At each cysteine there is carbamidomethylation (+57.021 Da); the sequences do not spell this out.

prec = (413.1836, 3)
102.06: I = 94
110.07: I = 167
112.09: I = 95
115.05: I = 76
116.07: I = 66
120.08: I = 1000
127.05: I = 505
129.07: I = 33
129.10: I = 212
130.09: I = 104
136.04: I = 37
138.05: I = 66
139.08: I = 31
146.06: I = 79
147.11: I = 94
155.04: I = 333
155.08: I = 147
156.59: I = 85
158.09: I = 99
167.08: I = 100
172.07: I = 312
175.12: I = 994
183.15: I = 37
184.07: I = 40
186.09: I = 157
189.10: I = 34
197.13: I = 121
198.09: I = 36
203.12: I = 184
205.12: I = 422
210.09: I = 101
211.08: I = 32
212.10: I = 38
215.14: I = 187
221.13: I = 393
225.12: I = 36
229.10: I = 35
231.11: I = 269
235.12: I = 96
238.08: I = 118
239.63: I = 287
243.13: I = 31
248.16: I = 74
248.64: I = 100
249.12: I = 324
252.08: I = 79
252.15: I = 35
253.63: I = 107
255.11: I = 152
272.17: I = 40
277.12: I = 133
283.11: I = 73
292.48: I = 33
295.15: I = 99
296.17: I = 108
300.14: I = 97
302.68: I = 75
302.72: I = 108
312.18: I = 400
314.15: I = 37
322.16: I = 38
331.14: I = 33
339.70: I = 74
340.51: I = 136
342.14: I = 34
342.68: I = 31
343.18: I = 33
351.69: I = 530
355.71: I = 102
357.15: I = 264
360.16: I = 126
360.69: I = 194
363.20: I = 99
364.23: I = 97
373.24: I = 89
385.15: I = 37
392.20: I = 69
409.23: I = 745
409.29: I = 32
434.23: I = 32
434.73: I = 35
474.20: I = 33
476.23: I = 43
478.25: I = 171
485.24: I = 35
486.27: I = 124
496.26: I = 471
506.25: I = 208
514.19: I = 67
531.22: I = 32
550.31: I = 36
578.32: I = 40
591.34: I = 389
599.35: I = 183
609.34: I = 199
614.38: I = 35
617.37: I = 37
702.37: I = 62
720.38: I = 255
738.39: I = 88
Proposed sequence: GNTFEIS(+79.97)PHR
Match confidence: 0.70
Other possibilities: GNT(+79.97)FEISPHR (0.25)
The peaks do not settle the modification site.
Species: Neurospora crassa | Precursor neutral mass: 1236.529 Da
Ion assignments, taking the likeliest candidate:
ion	m/z
y1	175.12
y2	312.18
y2 2+	156.59
y3	409.23
y3 2+	205.12
b2	172.07
y1-NH3	158.09
y2-NH3	295.15
y3-NH3	392.20
y4-H3PO4	478.25
y4-H3PO4 2+	239.63
y5-H3PO4	591.34
y5-H3PO4 2+	296.17
y6-H3PO4	720.38
y6-H3PO4 2+	360.69
y7-H3PO4 2+	434.23
b2-NH3	155.04
b3-H2O	255.11
b5-H2O	531.22
int EI-CO	215.14
int TF-CO	221.13
int EI-H2O	225.12
int TF-H2O	231.11
int PH	235.12
int EI	243.13
int TF	249.12
int FE	277.12
imm. E	102.06
imm. H	110.07
imm. R-NH3	112.09
imm. F	120.08
y7-H3PO4 2+ isotope	434.73

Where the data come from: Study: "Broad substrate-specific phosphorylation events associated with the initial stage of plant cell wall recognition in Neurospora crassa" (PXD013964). organism=Neurospora crassa. Conditions of this sample: strain: FGSC 2489; genotype: wild type; medium: Vogel's salts, pre-grown on 2% sucrose; treatment: D-xylose; dose: 2 mM; time: 2 minute; extract: IMAC phosphopeptide enrichment. Proteolysis was carried out with trypsin. Tandem mass spectra were obtained on Q Exactive.